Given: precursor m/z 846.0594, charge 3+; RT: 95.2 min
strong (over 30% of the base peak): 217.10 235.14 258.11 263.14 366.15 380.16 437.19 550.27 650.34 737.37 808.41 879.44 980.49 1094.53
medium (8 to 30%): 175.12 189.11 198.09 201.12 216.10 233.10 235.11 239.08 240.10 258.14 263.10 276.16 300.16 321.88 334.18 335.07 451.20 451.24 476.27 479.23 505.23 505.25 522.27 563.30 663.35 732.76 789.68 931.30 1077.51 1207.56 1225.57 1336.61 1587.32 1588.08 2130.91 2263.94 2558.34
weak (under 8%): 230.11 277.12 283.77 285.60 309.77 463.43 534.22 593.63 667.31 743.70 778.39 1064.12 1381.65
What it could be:
* LCYVALDFEQEMNTAASSSSLEK [99%]
Modifications: none | Formula: C108H170N26O40S2 | Mass error: +2.2 ppm | Matched intensity: 84% | Neutral mass: 2535.156 Da | Order not shown by the fragments: L1-C2, F8-E11, S20-L21, E22-K23
Assignments: a2 189.11, internal-NT-H2O 198.09, internal-SL 201.12, internal-NT 216.10, b2 217.10, internal-AAS 230.11, internal-DF-CO 235.11, internal-YV-CO 235.14, internal-EQ-H2O 240.10, internal-EQ 258.11, y2-H2O 258.14, internal-DF 263.10, internal-YV 263.14, y2 276.16, internal-FE 277.12, internal-ALD 300.16, internal-YVA 334.18, internal-CYV 366.15, b3 380.16, internal-CYVA 437.19, a4 451.24, y4 476.27, b4 479.23, internal-LDFE 505.23, a5 522.27, internal-FEQE 534.22, b5 550.27, y5 563.30, y6 650.34, b6 663.35, y7 737.37, b7 778.39, y8 808.41, y9 879.44, y10 980.49, y11-NH3 1077.51, y11 1094.53, y12-H2O 1207.56, y12 1225.57, y13-H2O 1336.61, b20-NH3 2130.91

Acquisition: Protease: trypsin. What were the spectra measured on? Q Exactive.